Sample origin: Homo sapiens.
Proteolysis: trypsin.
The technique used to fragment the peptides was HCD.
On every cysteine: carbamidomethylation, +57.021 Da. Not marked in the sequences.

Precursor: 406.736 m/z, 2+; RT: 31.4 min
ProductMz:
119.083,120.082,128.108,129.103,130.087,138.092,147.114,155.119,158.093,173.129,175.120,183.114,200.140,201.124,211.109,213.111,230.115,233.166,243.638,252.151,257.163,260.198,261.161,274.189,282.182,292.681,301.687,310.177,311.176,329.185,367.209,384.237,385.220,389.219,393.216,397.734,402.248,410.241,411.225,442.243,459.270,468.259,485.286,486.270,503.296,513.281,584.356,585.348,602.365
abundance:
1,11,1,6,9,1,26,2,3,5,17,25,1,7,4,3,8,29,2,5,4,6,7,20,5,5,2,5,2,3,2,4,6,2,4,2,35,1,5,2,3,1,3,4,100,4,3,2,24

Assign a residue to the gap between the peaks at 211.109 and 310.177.
Spacing 99.068 -> valine (V), residue mass 99.068.

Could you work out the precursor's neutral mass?
Applying (m/z − 1.00728) × 2 yields 811.457 Da.

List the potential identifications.
(-17.03)-QVVTQVR - 99%

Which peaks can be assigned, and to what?
175.120 → y1
274.189 → y2
402.248 → y3
503.296 → y4
252.151 → y4²⁺
602.365 → y5
301.687 → y5²⁺
211.109 → b2
310.177 → b3
411.225 → b4
158.093 → y1-NH3
257.163 → y2-NH3
384.237 → y3-H2O
385.220 → y3-NH3
485.286 → y4-H2O
486.270 → y4-NH3
243.638 → y4-NH3²⁺
584.356 → y5-H2O
292.681 → y5-H2O²⁺
393.216 → b4-H2O
183.114 → a2
282.182 → a3
397.734 → p-H2O²⁺
173.129 → internal VT-CO
201.124 → internal VT
230.115 → internal TQ
329.185 → internal VTQ